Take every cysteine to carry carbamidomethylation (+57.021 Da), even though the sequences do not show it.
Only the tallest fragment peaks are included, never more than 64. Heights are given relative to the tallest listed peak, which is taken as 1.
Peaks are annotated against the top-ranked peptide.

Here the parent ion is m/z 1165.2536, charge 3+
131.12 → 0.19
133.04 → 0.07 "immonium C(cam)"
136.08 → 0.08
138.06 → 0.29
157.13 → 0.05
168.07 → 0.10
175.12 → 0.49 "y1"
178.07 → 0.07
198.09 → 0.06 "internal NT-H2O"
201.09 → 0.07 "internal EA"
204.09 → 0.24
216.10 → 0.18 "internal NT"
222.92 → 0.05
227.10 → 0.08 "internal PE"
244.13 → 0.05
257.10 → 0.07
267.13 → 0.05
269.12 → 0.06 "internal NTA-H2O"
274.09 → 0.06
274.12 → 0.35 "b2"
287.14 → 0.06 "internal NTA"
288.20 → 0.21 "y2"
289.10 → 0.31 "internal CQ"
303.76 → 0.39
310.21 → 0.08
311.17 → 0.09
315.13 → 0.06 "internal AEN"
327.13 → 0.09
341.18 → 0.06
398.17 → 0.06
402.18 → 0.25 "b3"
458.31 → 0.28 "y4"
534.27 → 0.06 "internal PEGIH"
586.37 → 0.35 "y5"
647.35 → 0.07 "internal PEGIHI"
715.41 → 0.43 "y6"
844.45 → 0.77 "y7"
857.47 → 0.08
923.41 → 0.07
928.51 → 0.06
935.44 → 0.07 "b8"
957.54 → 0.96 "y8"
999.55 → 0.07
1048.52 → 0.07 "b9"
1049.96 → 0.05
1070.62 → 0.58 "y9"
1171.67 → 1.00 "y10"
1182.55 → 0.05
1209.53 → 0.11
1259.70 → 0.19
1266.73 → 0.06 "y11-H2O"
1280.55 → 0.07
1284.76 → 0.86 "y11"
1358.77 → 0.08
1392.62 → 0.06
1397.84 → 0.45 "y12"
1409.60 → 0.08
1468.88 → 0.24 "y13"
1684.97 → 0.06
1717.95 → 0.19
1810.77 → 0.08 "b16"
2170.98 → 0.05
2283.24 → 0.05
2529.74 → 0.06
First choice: LCQPEGIHICDGTEAENTAILTLLEEQGLIR (99%)
Mods: only the fixed ones; Molecular formula: C148H245N41O52S2; Mass error: +4.6 ppm; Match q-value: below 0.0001; Protein: Phosphoenolpyruvate carboxykinase [GTP], mitochondrial (PCK2, A0A3Q2GWV9); Location: 60-90; Taxon: Equus caballus; Neutral mass: 3492.739 Da; Residues the ladder does not order: L1-C2, P4-H8, C10-E16, N17-T18, G28-L29

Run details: The sample comes from Equus caballus. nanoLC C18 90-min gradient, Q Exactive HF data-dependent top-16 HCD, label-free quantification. The sample: material: dental pulp of cheek tooth; extract: guanidine hydrochloride extract. The proteins had been digested by trypsin. The mass spectrometer was Q Exactive HF.